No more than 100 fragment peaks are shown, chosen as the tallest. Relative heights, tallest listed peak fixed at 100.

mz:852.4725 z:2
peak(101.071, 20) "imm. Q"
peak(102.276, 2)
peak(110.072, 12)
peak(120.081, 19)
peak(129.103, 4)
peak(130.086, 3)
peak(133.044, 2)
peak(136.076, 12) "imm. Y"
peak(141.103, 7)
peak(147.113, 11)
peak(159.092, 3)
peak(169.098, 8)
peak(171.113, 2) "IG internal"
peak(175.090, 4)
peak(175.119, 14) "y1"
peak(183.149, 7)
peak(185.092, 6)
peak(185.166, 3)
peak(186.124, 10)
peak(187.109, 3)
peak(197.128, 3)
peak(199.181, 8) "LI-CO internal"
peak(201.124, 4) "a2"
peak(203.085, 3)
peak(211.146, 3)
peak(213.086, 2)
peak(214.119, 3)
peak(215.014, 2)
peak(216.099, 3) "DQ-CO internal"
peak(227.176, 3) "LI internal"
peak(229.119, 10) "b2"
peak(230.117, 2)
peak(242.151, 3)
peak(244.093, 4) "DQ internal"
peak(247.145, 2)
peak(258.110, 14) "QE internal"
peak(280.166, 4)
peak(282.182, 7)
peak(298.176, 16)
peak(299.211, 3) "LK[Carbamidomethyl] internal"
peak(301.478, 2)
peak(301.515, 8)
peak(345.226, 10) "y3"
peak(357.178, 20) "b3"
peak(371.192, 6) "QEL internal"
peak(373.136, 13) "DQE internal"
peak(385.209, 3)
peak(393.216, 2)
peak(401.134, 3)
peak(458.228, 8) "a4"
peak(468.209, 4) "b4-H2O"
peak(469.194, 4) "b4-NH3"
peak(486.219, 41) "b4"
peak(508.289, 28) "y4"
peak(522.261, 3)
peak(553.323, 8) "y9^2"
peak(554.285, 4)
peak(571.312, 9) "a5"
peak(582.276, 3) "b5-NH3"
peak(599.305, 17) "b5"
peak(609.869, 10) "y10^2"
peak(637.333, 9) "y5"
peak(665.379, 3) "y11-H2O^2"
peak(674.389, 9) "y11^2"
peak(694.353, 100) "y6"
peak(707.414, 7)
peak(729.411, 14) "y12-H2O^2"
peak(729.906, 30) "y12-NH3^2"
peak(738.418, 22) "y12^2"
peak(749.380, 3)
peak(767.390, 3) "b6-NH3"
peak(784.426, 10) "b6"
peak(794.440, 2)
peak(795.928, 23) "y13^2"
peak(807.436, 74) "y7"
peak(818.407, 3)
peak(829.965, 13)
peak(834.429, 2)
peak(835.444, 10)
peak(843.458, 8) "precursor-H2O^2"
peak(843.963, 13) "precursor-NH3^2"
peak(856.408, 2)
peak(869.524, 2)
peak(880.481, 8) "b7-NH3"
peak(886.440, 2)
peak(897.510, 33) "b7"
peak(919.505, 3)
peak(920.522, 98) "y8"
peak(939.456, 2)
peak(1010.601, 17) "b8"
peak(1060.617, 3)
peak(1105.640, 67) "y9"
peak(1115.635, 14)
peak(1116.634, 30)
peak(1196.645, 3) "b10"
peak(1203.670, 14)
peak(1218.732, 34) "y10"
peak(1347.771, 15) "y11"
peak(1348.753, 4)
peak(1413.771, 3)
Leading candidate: LDQELK[Carbamidomethyl]LIGEYGLR
Match confidence: 0.85
Also possible: none in contention
Theoretical neutral mass: 1702.9254 Da
Precursor error: +3.0 ppm
Bonds covered: 12 of 13
Precursor neutral mass: 1702.930 Da

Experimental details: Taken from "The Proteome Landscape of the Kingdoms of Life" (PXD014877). Recorded for this sample: organism: Gallus gallus; fraction: high-pH fraction 7. Peptides were produced with trypsin as the protease. Data were collected with HCD fragmentation on Q Exactive.